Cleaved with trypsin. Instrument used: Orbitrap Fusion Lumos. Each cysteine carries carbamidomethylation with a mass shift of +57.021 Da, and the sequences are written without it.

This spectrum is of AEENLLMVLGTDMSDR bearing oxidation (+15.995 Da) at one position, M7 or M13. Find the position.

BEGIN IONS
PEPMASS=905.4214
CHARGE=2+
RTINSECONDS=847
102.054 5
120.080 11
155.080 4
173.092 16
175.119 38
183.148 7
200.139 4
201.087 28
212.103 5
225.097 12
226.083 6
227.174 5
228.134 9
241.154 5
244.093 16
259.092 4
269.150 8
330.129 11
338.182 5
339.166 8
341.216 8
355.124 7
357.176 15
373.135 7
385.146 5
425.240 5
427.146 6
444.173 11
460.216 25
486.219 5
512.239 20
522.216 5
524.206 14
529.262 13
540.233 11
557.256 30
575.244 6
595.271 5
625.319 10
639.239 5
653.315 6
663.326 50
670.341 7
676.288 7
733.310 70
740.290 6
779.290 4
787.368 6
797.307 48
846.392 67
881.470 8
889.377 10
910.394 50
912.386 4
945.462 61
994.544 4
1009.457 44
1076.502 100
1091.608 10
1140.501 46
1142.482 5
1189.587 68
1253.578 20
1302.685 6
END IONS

The site turns out to be M13: AEENLLMVLGTDM(ox)SDR. M13 accounts for y7 at 797.307, y8 at 910.394 and y9 at 1009.457, which M7 cannot do.

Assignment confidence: 99%
Fragment annotation:
- 175.119: y1
- 524.206: y4
- 639.239: y5
- 740.290: y6
- 797.307: y7
- 910.394: y8
- 1009.457: y9
- 1140.501: y10
- 1253.578: y11
- 201.087: b2
- 330.129: b3
- 444.173: b4
- 557.256: b5
- 670.341: b6
- 460.216: y4-CH4SO
- 575.244: y5-CH4SO
- 676.288: y6-CH4SO
- 733.310: y7-CH4SO
- 779.290: y7-H2O
- 846.392: y8-CH4SO
- 945.462: y9-CH4SO
- 1076.502: y10-CH4SO
- 1189.587: y11-CH4SO
- 427.146: b4-NH3
- 540.233: b5-NH3
- 653.315: b6-NH3
- 173.092: a2
- 529.262: a5
- 339.166: internal-ENL-H2O
- 341.216: internal-NLL
- 355.124: internal-EEN-H2O
- 357.176: internal-ENL
- 373.135: internal-EEN
- 486.219: internal-EENL
- 102.054: imm E